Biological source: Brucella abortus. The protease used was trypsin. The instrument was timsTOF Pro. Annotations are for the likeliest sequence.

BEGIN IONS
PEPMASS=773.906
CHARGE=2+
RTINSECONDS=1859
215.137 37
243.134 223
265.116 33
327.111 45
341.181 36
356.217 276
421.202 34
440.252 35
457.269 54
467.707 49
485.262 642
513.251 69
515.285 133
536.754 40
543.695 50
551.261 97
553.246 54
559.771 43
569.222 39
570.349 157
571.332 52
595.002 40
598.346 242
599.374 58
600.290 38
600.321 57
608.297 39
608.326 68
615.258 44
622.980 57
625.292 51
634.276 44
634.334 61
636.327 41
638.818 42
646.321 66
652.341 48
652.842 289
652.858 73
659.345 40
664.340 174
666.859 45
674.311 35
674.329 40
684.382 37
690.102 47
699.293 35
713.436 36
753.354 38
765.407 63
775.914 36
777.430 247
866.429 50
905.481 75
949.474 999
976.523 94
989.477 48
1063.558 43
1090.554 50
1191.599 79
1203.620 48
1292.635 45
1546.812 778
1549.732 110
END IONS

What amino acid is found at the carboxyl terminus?
Lysine (K).

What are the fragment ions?
215.14,a2
243.13,b2
356.22,b3
457.27,a4
485.26,b4
515.29,y5
570.35,a5
598.35,b5
634.33,y6-H2O
636.33,b12 2+
652.34,y6
652.84,y12 2+
949.47,y9
1191.60,y11
1546.81,prec

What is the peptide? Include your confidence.
IEIEIPAEHPAAEK
ID confidence: 99%
Looks chimeric with: AALSNNAQIITM[+15.9949]GAR, charge 2, m/z 773.90; its peaks: y5 551.26, y6 664.34, y7 777.43, y8 905.48, y9 976.52